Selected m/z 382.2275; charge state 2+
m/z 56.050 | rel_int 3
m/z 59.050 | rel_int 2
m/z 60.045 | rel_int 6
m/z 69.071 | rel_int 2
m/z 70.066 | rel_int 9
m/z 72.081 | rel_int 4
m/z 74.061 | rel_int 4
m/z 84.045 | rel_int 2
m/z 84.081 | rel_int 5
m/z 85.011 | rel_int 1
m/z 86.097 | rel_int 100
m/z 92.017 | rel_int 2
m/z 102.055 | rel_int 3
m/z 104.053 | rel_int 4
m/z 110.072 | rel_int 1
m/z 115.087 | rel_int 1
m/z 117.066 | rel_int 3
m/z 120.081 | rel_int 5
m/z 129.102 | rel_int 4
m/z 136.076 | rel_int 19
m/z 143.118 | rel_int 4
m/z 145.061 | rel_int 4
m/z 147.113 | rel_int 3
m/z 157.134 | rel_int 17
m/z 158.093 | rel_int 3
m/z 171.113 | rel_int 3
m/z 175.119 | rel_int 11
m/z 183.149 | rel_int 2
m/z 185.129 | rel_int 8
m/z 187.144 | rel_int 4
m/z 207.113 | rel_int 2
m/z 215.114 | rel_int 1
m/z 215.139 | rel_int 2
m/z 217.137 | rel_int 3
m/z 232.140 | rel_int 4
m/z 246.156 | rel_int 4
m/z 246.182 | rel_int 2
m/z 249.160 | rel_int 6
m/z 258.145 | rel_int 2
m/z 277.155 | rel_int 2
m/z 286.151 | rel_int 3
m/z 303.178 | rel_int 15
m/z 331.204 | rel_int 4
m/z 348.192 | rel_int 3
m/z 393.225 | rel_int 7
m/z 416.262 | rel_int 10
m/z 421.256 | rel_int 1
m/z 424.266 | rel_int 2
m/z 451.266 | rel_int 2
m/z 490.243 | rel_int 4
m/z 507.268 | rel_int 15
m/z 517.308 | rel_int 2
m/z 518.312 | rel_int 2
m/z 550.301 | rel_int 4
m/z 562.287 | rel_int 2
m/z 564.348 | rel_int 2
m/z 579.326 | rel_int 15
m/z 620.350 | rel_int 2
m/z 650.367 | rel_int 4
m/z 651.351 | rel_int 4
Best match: LAYLAGR (prob. 95%)
Calculated mass: 762.4388 Da
Precursor mass error: +2.1 ppm
Share of listed intensity explained: 60%
Source protein: Thiazole synthase (thiG, Q9I6B4)
Observed mass: 762.440 Da
Order not shown by the fragments: none
Fragment matches: 175.12 is y1; 232.14 is y2; 303.18 is y3; 416.26 is y4; 579.33 is y5; 650.37 is y6; 185.13 is b2; 348.19 is b3; 158.09 is y1-NH3; 215.11 is y2-NH3; 286.15 is y3-NH3; 157.13 is a2; 249.16 is int. YL-CO; 277.16 is int. YL; 86.10 is immonium L/I; 136.08 is immonium Y
Probably mixed in: SGLNFAR (2+), giving 145.06 is b2; 246.16 is y2; 258.15 is b3; 393.23 is y3; 507.27 is y4; 620.35 is y5

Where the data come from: The biological material was derived from Pseudomonas aeruginosa PAO1. Sample details: strain: PAO1; material: cell lysate; medium: iron-starvation medium. Digestion enzyme: trypsin. Acquisition was done on Q Exactive.